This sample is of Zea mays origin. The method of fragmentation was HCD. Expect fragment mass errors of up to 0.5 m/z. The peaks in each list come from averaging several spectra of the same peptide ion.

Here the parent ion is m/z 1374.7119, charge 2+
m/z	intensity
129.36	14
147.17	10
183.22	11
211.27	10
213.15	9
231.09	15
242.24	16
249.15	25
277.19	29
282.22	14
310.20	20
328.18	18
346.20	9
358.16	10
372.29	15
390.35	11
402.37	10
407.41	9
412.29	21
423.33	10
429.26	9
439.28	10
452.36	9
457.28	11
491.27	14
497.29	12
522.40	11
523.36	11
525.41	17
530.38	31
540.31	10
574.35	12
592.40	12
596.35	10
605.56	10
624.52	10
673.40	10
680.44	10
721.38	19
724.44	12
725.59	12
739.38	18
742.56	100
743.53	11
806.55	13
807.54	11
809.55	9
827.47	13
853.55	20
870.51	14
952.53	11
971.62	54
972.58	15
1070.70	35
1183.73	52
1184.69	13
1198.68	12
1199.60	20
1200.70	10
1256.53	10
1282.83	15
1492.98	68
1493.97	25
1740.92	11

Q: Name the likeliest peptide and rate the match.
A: EFLQPTEYTM[Oxidation]PLVLVTQPDGAAIAK, 99%

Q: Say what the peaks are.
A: 147.17 (y1), 402.37 (y4), 530.38 (y6), 742.56 (y8), 870.51 (y9), 971.62 (y10), 1070.70 (y11), 1183.73 (y12), 592.40 (y12^2+), 1282.83 (y13), 1492.98 (y15), 1740.92 (y17), 952.53 (y18^2+), 277.19 (b2), 390.35 (b3), 1256.53 (b10), 724.44 (y8-18), 853.55 (y9-17), 372.29 (b3-18), 827.47 (b7-18), 249.15 (a2), 743.53 (y8 isotope), 972.58 (y10 isotope), 1184.69 (y12 isotope), 1493.97 (y15 isotope)